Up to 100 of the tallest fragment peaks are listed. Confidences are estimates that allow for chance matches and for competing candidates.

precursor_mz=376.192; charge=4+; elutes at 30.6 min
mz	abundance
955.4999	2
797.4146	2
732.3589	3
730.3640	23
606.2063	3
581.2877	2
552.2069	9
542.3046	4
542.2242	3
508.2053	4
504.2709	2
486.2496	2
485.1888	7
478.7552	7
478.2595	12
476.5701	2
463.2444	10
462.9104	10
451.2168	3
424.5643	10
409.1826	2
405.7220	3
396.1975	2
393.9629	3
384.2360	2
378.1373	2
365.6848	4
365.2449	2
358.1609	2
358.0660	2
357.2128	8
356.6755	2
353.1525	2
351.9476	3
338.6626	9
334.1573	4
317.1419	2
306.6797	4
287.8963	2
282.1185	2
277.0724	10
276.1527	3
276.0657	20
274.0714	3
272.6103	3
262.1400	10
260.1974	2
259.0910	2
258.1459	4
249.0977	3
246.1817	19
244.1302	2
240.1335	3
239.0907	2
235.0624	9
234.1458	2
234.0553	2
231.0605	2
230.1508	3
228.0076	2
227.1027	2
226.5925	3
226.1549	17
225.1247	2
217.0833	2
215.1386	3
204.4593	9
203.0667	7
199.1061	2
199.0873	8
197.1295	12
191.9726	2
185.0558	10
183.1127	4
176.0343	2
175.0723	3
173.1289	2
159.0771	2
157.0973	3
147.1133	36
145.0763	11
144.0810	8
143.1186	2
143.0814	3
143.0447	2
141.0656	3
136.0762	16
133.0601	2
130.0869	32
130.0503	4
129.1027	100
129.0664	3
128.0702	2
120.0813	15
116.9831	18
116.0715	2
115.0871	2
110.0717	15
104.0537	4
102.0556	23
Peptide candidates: {"DDSTKPKPEEEVK": "firm"}
PTMs: none | Formula: C63H104N16O26 | Calculated monoisotopic mass: 1500.7308 Da | Cleavages seen: 8 of 12 | Source protein: BRO1 domain-containing protein BROX (BROX, Q5VW32) | Location: 381-393 | Observed mass: 1500.739 Da | Order taken from the database: S3-T4, P6-K7, P8-E9
Assigned peaks:
102.0556 imm. E
129.1027 y1-18
130.0869 y1-17
147.1133 y1
203.0667 a2
231.0605 b2
246.1817 y2
356.6755 y6-18^2
357.2128 y3-18
358.1609 internal EEV
365.6848 y6^2
424.5643 y11^3
462.9104 y12^3
463.2444 y12^3 13C
478.2595 y8^2
485.1888 internal PEEE
486.2496 y4-18
504.2709 y4
542.3046 y9^2
730.3640 y6
955.4999 y8

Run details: Derived from Homo sapiens. Recorded for this sample: material: colorectal tissue, microdissected cells (FFPE); clinical group: adenoma. Enzyme: trypsin. The method of fragmentation was HCD.